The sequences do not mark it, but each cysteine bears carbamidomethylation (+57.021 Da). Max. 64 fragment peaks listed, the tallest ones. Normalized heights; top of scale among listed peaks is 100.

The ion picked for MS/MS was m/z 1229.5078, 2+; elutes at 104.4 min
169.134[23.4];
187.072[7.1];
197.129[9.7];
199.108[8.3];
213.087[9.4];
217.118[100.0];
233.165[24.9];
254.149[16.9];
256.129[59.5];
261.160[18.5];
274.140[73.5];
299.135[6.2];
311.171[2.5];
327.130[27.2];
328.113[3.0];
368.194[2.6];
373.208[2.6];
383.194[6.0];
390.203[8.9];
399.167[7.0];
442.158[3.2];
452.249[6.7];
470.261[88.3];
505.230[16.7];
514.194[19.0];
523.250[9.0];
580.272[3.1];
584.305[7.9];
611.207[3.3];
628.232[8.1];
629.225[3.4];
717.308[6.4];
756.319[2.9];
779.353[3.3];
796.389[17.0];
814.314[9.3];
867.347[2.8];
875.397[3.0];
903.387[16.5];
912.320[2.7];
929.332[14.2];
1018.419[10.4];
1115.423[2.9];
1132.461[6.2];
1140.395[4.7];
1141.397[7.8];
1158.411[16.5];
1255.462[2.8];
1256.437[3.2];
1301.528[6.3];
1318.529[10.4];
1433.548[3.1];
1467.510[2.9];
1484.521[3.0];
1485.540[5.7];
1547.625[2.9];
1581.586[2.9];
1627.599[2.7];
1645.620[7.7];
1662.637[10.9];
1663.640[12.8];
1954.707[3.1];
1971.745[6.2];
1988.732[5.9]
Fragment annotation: y2 = 217.118, y3 = 274.140, y4 = 373.208, y5 = 470.261, y6 = 584.305, y8 = 796.389, b2 = 261.160, b3 = 390.203, b4 = 505.230, b6 = 717.308, b7 = 903.387, b8 = 1018.419, b9 = 1132.461, b10 = 1318.529, b13 = 1662.637, y2-18 = 199.108, y3-18 = 256.129, y5-18 = 452.249, y8-17 = 779.353, b9-17 = 1115.423, b13-17 = 1645.620, b16-17 = 1971.745, a2 = 233.165, a7 = 875.397, PV-28 internal = 169.134, PV internal = 197.129, DP internal = 213.087, PVG internal = 254.149, NPV internal = 311.171, NDP internal = 327.130, DPD internal = 328.113, NPVG internal = 368.194, PDW internal = 399.167, DNDP internal = 442.158, DPDW internal = 514.194, PDNPV internal = 523.250, PDNPVG internal = 580.272, PDWDN internal = 628.232, PDWDNW internal = 814.314, b13+i = 1663.640
Best hit: FIEDPDWDNWDNDPDNPVGPT
Certainty: 99%
Theoretical neutral mass: 2457.0033 Da; Precursor mass error: -0.9 ppm; Explained intensity: 85%; Protein's organism: Giardia intestinalis; Observed mass: 2457.001 Da; Cleavage: one end was not made by the enzyme

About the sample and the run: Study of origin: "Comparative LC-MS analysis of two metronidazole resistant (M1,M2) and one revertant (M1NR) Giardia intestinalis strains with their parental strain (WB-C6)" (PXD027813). The biological material was derived from Giardia lamblia ATCC 50803. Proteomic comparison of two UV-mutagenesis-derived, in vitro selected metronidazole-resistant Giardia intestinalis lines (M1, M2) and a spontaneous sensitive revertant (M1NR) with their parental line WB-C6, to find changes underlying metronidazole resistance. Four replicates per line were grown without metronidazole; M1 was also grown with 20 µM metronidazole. Sample conditions: material: trophozoite cells; medium: TYI-S-33; strain: WB-C6; genotype: parental, metronidazole sensitive. Digestion protease: trypsin. These are HCD spectra acquired on Q Exactive Plus.